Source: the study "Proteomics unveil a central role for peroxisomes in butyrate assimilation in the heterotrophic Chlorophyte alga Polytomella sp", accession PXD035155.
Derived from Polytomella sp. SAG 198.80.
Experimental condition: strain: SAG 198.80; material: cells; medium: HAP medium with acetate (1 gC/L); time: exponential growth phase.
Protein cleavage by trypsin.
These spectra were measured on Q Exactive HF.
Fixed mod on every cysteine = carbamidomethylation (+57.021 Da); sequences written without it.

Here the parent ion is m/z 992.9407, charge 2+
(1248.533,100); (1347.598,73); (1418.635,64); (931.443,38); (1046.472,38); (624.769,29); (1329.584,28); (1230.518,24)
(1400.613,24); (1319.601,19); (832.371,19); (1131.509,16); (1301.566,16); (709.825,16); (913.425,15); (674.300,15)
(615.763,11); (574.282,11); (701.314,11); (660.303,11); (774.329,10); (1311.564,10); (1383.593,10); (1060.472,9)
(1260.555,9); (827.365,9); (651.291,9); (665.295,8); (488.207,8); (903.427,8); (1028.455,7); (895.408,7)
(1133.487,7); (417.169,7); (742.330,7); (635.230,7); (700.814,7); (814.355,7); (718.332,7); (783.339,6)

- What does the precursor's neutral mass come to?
  Computed: 1983.867 Da. Method: (m/z − 1.00728) × 2.

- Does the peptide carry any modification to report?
  Yep: oxidation on M16.

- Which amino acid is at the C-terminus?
  Asparagine, N.

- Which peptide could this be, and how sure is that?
  SAEKGTGSNVDSDVAM[Oxidation]STVN 99%

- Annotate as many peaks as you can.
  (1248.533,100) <b13>; (1347.598,73) <b14>; (1418.635,64) <b15>; (931.443,38) <b10>; (1046.472,38) <b11>; (624.769,29) <b13^2>; (1329.584,28) <b14-18>; (1230.518,24) <b13-18>
(1400.613,24) <b15-18>; (1319.601,19) <a14>; (832.371,19) <b9>; (1131.509,16) <none>; (1301.566,16) <none>; (709.825,16) <b15^2>; (913.425,15) <b10-18>; (674.300,15) <b14^2>
(615.763,11) <b13-18^2>; (574.282,11) <b6>; (701.314,11) <b8-17>; (660.303,11) <none>; (774.329,10) <b16-18^2>; (1311.564,10) <none>; (1383.593,10) <none>; (1060.472,9) <none>
(1260.555,9) <none>; (827.365,9) <none>; (651.291,9) <none>; (665.295,8) <b14-18^2>; (488.207,8) <none>; (903.427,8) <none>; (1028.455,7) <b11-18>; (895.408,7) <none>
(1133.487,7) <b12>; (417.169,7) <none>; (742.330,7) <none>; (635.230,7) <none>; (700.814,7) <b15-18^2>; (814.355,7) <b9-18>; (718.332,7) <b8>; (783.339,6) <b16^2>

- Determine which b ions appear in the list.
  b6, b8, b9, b10, b11, b12, b13, b14, b15 and b16.